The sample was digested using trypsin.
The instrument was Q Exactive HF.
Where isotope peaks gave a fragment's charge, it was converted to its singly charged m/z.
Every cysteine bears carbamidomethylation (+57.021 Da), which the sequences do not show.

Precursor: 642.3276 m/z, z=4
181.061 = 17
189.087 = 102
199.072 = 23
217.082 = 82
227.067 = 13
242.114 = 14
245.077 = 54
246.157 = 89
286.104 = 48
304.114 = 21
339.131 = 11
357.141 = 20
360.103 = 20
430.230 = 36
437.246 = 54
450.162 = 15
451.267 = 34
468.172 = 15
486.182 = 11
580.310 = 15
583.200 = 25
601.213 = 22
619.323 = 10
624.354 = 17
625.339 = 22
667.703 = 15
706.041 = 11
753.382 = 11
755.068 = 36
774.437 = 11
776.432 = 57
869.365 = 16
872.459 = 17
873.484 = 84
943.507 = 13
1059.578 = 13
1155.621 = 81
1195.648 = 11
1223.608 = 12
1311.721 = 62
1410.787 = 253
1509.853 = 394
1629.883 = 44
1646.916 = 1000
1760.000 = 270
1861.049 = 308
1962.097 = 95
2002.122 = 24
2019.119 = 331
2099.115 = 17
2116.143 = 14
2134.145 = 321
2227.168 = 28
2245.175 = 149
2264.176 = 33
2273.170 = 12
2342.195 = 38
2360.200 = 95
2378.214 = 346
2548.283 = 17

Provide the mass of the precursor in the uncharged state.
It comes to 2565.281 Da, via (m/z − 1.00728) × 4.

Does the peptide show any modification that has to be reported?
No reportable modification.

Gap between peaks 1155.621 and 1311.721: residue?
The step is 156.100; arginine (R) has residue mass 156.101 and matches it.

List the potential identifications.
* STDEDGTTIHVVRPGQPPVEIYR | 0.99

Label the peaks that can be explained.
m/z 189.087: b2
m/z 199.072: TD-H2O internal
m/z 217.082: TD internal
m/z 227.067: DE-H2O internal
m/z 245.077: DE internal
m/z 286.104: b3-H2O
m/z 304.114: b3
m/z 360.103: DED internal
m/z 437.246: y7++
m/z 451.267: y3
m/z 580.310: y4
m/z 755.068: y20+++
m/z 776.432: y6
m/z 873.484: y7
m/z 1155.621: y10
m/z 1311.721: y11
m/z 1410.787: y12
m/z 1509.853: y13
m/z 1629.883: y14-NH3
m/z 1646.916: y14
m/z 1760.000: y15
m/z 1861.049: y16
m/z 1962.097: y17
m/z 2019.119: y18
m/z 2116.143: y19-H2O
m/z 2134.145: y19
m/z 2245.175: y20-H2O
m/z 2360.200: y21-H2O
m/z 2378.214: y21

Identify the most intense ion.
Identity of m/z 1646.916: y14 - the last 14 residues (HVVRPGQPPVEIYR), charge 1+.